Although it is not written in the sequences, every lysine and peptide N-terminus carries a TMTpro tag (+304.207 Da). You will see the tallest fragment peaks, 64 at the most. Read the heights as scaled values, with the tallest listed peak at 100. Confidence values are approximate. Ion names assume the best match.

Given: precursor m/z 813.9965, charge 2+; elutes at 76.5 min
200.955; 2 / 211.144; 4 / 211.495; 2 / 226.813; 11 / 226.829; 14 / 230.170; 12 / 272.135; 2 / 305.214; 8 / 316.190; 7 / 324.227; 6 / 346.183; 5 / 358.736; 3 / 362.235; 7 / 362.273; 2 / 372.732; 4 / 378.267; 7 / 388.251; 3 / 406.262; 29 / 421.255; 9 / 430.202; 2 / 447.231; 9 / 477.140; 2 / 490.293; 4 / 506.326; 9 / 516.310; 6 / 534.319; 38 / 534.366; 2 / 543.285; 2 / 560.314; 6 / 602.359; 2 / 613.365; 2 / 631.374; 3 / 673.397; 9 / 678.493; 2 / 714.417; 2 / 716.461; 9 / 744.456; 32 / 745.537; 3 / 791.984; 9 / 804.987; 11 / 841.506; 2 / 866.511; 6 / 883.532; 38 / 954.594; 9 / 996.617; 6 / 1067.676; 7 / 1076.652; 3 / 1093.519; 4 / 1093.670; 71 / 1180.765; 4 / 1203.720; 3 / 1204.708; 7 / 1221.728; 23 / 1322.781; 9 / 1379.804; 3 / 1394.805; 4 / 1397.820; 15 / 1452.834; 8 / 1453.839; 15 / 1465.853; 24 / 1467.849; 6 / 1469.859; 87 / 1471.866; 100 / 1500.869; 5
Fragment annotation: 346.183 [y4], 447.231 [y5], 560.314 [y6], 673.397 [y7], 883.532 [y9], 996.617 [y10], 1093.670 [y11], 1221.728 [y12], 406.262 [b1], 534.319 [b2], 631.374 [b3], 744.456 [b4], 841.506 [b5], 954.594 [b6], 1067.676 [b7], 1180.765 [b8], 272.135 [y3-NH3], 430.202 [y5-NH3], 543.285 [y6-NH3], 866.511 [y9-NH3], 1076.652 [y11-NH3], 1203.720 [y12-H2O], 1204.708 [y12-NH3], 602.359 [y12-H2O++], 516.310 [b2-H2O], 613.365 [b3-H2O], 378.267 [a1], 506.326 [a2], 716.461 [a4], 804.987 [p-H2O++], 211.144 [internal-PL], 324.227 [internal-LPI], 534.366 [internal-PLPIL], 305.214 [intact tag]
Matches: {"TQPLPILITGGGR": 0.99}
PTMs: only the fixed ones | Elemental formula: C67[13C]7H128N18[15N]2O20 | Calculated mass: 1625.9789 Da | Precursor error: -0.3 ppm | Explained intensity: 50%

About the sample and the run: Digestion was done with trypsin. The mass spectrometer was Orbitrap Fusion Lumos.